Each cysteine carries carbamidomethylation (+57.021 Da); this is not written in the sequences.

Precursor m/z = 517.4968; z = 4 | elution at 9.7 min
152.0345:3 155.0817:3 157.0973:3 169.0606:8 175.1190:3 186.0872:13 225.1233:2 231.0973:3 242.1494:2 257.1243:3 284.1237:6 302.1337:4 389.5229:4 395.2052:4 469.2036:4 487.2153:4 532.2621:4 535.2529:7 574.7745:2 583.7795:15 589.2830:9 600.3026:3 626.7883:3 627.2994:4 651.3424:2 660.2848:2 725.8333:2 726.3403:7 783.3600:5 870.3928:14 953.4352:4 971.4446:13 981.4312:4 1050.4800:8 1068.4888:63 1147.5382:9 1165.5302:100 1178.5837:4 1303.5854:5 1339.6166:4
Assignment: GQATELQSSPPTSGHGHGYR
Confidence: 0.99
Modified residues: none | Intensity explained: 84% | Source protein: Attractin/MKLN-like beta-propeller domain-containing protein (SMACR_08932, A0A8S8ZS68) | Location: 561-580 | Organism: Sordaria macrospora | Observed mass: 2065.958 Da | Specificity: one end was not made by the enzyme | Residues whose order the peaks leave open: G1-Q2, T4-E5, G18-Y19
Peaks accounted for: {"1165.5302": "y11", "1068.4888": "y10", "870.3928": "y8", "971.4446": "y9", "186.0872": "b2", "589.2830": "y5", "1147.5382": "y11-H2O", "1050.4800": "y10-H2O", "169.0606": "b2-NH3", "726.3403": "y6", "284.1237": "int(ATE-H2O)", "783.3600": "y7", "1339.6166": "y13", "469.2036": "b5-H2O", "395.2052": "y3", "487.2153": "b5", "953.4352": "y9-H2O", "302.1337": "int(ATE)", "532.2621": "y4", "231.0973": "int(TE)", "257.1243": "b3", "626.7883": "y12++", "600.3026": "b6", "175.1190": "y1", "725.8333": "y14-NH3++", "574.7745": "y11-NH3++", "242.1494": "int(LQ)"}

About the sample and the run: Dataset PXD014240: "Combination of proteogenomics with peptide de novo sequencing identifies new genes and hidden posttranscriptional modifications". Sample organism: Sordaria macrospora. Conditions of this sample: strain: R19027 (wild type); genotype: wild type; genome: PRJNA391581; material: mycelium; time: 7 days; medium: BMM liquid medium; method: trypsin digestion, pH 8. The digesting enzyme was trypsin.